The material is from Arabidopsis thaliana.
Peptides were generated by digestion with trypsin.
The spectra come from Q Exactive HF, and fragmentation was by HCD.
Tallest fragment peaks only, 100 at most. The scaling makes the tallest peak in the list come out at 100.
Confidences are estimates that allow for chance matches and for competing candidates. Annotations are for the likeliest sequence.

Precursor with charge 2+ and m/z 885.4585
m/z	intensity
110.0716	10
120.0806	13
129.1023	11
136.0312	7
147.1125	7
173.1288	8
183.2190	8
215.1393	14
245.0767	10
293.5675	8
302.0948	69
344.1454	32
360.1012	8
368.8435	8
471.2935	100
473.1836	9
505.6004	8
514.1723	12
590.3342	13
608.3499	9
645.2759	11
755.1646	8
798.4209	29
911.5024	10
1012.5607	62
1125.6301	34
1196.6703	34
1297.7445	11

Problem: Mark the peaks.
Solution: 147.1125 -> y1, 471.2935 -> y4, 608.3499 -> y5, 798.4209 -> y6, 911.5024 -> y7, 1012.5607 -> y8, 1125.6301 -> y9, 1196.6703 -> y10, 1297.7445 -> y11, 344.1454 -> b3, 473.1836 -> b4, 645.2759 -> b6, 129.1023 -> y1-H2O, 590.3342 -> y10-NH3++, 215.1393 -> internal LT, 245.0767 -> internal DE, 360.1012 -> internal DDE, 110.0716 -> immonium H

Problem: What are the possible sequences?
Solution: IDDETALTLW(kyn)HPNLK
Reliability: 90%

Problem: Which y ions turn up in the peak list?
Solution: y1, y4, y5, y6, y7, y8, y9, y10 and y11.

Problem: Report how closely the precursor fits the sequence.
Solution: Taking 885.4571 as the calculated m/z, the error equals +1.6 ppm.

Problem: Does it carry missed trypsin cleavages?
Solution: The peptide contains none.